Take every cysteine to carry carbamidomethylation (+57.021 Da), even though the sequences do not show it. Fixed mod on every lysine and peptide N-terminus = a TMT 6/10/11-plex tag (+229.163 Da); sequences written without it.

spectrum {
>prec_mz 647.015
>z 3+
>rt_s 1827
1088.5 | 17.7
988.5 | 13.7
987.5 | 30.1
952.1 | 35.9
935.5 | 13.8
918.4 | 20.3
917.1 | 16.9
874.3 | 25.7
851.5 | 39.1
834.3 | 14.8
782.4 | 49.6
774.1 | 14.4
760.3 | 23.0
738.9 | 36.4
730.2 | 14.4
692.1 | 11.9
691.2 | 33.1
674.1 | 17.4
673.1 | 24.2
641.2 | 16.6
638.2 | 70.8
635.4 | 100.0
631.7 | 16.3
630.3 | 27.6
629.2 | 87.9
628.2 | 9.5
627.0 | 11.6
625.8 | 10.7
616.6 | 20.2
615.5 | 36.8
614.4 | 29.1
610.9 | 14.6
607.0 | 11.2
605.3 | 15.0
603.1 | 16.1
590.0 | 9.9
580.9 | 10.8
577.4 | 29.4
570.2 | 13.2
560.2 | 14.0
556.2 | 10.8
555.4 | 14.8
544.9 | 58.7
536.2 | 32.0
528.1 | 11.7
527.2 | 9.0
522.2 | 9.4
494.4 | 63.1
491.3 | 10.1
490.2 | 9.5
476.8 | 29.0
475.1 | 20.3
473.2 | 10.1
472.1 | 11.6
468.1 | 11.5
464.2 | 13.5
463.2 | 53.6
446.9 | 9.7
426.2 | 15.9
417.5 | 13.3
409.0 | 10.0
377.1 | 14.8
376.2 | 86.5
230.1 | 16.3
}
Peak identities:
ion	m/z
y1 +K	376.2
y2 +S	463.2
y3 +N	577.4
y4 +N	691.2
y5 +C	851.5
y5(2+)	426.2
y6 +T	952.1
y6(2+)	476.8
b4	560.2
b6 +LS	760.3
b7 +N	874.3
b8 +L	987.5
b8(2+)	494.4
b9 +T	1088.5
b9(2+)	544.9
b12(2+) +CNN	738.9
b13(2+) +S	782.4
y5-NH3	834.3
prec-H2O(3+)	641.2
y1 13C	377.1
y2 13C	464.2
y4 13C	692.1
b8 13C	988.5
Peptide call: ATGTLSNLTCNNSK
Confidence: almost certain
Elemental formula: C74[13C]8H141N21[15N]2O28S; Calculated mass: 1938.0246 Da; Bond coverage: 9 of 13; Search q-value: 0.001; From protein: Junction plakoglobin (JUP, P14923); Protein positions: 411-424; Observed mass: 1938.023 Da; Specificity: one end was not made by the enzyme

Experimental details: This sample is of Homo sapiens origin. Sample details: material: cells (streptavidin-enriched proximity-labeled proteins); genotype: doxycycline-inducible AT1R-APEX overexpression; extract: biotin-streptavidin enrichment; method: TMT multiplexed labeling, Orbitrap. Digest: trypsin. MS/MS fragmentation: CID. MS2 resolution: low (0.5 m/z tolerance).